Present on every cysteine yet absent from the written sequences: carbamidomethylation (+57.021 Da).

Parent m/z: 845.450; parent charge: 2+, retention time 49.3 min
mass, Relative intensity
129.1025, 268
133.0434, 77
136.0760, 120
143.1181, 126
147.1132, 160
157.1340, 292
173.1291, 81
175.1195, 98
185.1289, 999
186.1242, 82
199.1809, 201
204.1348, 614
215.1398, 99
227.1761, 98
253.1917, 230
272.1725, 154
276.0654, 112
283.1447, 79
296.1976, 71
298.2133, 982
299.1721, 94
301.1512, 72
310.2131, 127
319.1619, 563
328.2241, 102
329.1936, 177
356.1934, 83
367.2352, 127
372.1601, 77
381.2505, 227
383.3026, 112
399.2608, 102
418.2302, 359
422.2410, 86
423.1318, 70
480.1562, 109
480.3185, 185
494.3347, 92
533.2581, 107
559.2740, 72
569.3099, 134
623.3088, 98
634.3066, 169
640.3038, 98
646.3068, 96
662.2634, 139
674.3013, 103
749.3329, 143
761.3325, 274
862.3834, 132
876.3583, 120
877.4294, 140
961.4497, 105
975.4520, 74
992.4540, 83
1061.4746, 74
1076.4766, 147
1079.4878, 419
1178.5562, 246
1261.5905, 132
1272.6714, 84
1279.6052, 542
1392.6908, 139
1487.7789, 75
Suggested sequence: IALITVSDKDTDVN[+0.9840]GK
Reliability: 99%
Modified residues: deamidation on N14
Intensity explained: 65%
Protein: Protocadherin-9 (PCDH9, Q9HC56)
Position in protein: 383-398
Stretches of unproven order: I1-A2
Peak annotations: 147.1132 y_1, 204.1348 y_2, 319.1619 y_3, 418.2302 y_4, 533.2581 y_5, 634.3066 y_6, 749.3329 y_7, 877.4294 y_8, 992.4540 y_9, 1079.4878 y_10, 1178.5562 y_11, 1279.6052 y_12, 640.3038 y_12^2+, 1392.6908 y_13, 185.1289 b_2, 298.2133 b_3, 1272.6714 b_12, 129.1025 y_1-H2O, 186.1242 y_2-H2O, 301.1512 y_3-H2O, 1061.4746 y_10-H2O, 1261.5905 y_12-H2O, 494.3347 b_5-H2O, 157.1340 a_2, 199.1809 int LI-CO, 215.1398 int IT, 227.1761 int LI, 310.2131 int LIT-H2O, 328.2241 int LIT, 399.2608 int ALIT

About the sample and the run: Source organism: Homo sapiens. Sample conditions: clinical group: histologically normal; time: adult; material: frontal cortex; extract: basic reversed-phase peptide fractionation; method: basic reversed-phase fractionation, LTQ Orbitrap Elite; fraction: 11. Digestion of the proteins employed trypsin. The fragments were produced by HCD.